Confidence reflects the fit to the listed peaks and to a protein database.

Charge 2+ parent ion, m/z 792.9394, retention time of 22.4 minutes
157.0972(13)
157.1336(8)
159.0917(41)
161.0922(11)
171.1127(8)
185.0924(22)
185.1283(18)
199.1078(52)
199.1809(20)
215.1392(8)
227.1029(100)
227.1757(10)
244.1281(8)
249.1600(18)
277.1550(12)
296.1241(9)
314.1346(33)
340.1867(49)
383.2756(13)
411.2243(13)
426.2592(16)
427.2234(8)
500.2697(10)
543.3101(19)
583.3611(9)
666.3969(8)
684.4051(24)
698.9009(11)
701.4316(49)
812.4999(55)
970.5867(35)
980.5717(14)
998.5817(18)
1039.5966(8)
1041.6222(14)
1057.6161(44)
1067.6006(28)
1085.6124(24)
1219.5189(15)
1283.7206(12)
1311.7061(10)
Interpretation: IIREATKWSPELAA [high, 99%]
Modifications: none
Formula: C72H117N19O21
Calculated monoisotopic mass: 1583.8671 Da
Precursor mass error: -1.8 ppm
Share of listed intensity explained: 57%
Residues the ladder does not order: E4-A5, P10-E11
Assignments:
157.0972(13) (unknown)
157.1336(8) (unknown)
159.0917(41) (imm W)
161.0922(11) (y2)
171.1127(8) (unknown)
185.0924(22) (unknown)
185.1283(18) (unknown)
199.1078(52) (unknown)
199.1809(20) (a2)
215.1392(8) (unknown)
227.1029(100) (unknown)
227.1757(10) (b2)
244.1281(8) (unknown)
249.1600(18) (unknown)
277.1550(12) (unknown)
296.1241(9) (int(SPE-H2O))
314.1346(33) (int(SPE))
340.1867(49) (int(PEL))
383.2756(13) (b3)
411.2243(13) (int(PELA))
426.2592(16) (unknown)
427.2234(8) (unknown)
500.2697(10) (y5)
543.3101(19) (b9²⁺)
583.3611(9) (b5)
666.3969(8) (b6-H2O)
684.4051(24) (b6)
698.9009(11) (unknown)
701.4316(49) (unknown)
812.4999(55) (b7)
970.5867(35) (a8)
980.5717(14) (b8-H2O)
998.5817(18) (b8)
1039.5966(8) (unknown)
1041.6222(14) (unknown)
1057.6161(44) (a9)
1067.6006(28) (b9-H2O)
1085.6124(24) (b9)
1219.5189(15) (unknown)
1283.7206(12) (a11)
1311.7061(10) (b11)

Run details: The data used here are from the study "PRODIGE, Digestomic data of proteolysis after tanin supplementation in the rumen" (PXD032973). Source organism: Medicago x varia. Sample preparation did not include digestion with a protease.